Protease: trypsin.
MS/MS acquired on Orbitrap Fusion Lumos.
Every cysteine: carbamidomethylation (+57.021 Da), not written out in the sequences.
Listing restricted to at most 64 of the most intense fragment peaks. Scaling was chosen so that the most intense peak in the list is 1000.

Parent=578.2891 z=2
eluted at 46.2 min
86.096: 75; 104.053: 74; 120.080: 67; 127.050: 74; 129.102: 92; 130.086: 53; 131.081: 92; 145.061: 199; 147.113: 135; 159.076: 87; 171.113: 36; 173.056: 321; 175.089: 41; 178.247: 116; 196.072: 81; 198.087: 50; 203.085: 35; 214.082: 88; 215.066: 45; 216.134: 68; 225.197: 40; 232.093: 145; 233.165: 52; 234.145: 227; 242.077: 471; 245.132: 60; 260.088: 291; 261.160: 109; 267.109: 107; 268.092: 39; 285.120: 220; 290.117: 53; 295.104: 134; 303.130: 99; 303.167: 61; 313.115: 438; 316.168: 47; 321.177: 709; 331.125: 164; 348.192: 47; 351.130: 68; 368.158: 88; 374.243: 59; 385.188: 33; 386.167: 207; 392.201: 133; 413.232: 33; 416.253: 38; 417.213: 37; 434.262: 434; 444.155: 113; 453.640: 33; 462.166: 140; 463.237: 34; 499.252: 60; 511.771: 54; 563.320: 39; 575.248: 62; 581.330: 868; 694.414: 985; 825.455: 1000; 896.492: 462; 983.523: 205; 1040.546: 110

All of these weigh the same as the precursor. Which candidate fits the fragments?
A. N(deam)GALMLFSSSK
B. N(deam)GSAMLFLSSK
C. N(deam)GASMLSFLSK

B, N(deam)GSAMLFLSSK. How many b and y ions does each candidate match? 6 for A, 16 for B and 12 for C.

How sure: 0.99
Matched peaks: Imm-L/I = 86.096, Imm-M = 104.053, Imm-F = 120.080, y1-18 = 129.102, y1-17 = 130.086, internal-SA-28 = 131.081, a2 = 145.061, y1 = 147.113, internal-SA = 159.076, b2 = 173.056, internal-AM-28 = 175.089, internal-AM = 203.085, y2-18 = 216.134, a3 = 232.093, internal-LF-28 = 233.165, y2 = 234.145, b3-18 = 242.077, internal-ML = 245.132, b3 = 260.088, internal-LF = 261.160, internal-SAM = 290.117, a4 = 303.130, y3-18 = 303.167, b4-18 = 313.115, internal-AML = 316.168, y3 = 321.177, b4 = 331.125, internal-FLS = 348.192, internal-LFL = 374.243, internal-MLF = 392.201, y7^2 = 413.232, y4-18 = 416.253, y4 = 434.262, b5-18 = 444.155, b5 = 462.166, internal-AMLF = 463.237, y10-18^2 = 511.771, y5-18 = 563.320, b6 = 575.248, y5 = 581.330, y6 = 694.414, y7 = 825.455, y8 = 896.492, y9 = 983.523, y10 = 1040.546